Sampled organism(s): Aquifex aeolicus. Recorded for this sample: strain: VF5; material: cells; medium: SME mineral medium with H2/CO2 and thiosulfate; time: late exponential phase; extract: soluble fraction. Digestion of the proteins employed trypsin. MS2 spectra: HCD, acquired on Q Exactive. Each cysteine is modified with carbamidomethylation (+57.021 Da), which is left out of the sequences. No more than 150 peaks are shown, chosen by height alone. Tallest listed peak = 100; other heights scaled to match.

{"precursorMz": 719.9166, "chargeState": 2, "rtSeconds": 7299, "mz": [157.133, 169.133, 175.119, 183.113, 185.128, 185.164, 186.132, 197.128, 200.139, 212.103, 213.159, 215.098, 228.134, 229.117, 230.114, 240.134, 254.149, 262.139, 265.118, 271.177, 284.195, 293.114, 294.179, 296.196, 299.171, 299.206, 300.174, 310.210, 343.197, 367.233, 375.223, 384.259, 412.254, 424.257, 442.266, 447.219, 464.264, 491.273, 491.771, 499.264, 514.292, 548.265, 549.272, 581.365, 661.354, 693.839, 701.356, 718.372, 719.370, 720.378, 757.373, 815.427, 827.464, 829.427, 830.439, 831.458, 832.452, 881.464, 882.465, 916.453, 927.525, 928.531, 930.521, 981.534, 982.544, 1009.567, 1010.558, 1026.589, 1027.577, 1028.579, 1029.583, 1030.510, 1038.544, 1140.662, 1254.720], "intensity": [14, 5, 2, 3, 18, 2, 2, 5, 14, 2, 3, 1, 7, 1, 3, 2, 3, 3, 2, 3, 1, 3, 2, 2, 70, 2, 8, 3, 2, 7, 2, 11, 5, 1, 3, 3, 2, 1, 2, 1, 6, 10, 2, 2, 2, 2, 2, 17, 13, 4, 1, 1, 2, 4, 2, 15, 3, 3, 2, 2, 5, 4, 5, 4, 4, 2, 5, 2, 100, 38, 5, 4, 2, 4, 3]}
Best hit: ALNIPVIGITGNEK
Assignment confidence: 99%
Elemental formula: C64H111N17O20
Calculated monoisotopic mass: 1437.8191 Da
Mass error: -0.3 ppm
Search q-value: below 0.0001
From protein: Uncharacterized phosphosugar isomerase aq_1546 (aq_1546, O67500)
Protein's organism: Aquifex aeolicus
Observed mass: 1437.819 Da
Order not fixed by the main ion series: A1-L2, I7-G8, G11-K14
Fragment ions: a2 = 157.133 | internal PV-CO = 169.133 | b2 = 185.128 | internal VI-CO = 185.164 | b2 13C = 186.132 | internal PV = 197.128 | internal LN-CO = 200.139 | internal VI = 213.159 | internal LN = 228.134 | a3 = 271.177 | internal IGI = 284.195 | b3 = 299.171 | b3 13C = 300.174 | internal IPV = 310.210 | internal PVIG = 367.233 | a4 = 384.259 | b4 = 412.254 | internal NIPV = 424.257 | y4 = 447.219 | y10++ = 514.292 | y5 = 548.265 | y5 13C = 549.272 | internal PVIGIT = 581.365 | y6 = 661.354 | y8 = 831.458 | y9 = 930.521 | y10-H2O = 1009.567 | y10-NH3 = 1010.558 | y10 = 1027.577 | y10 13C = 1028.579 | y10 13C2 = 1029.583 | y11 = 1140.662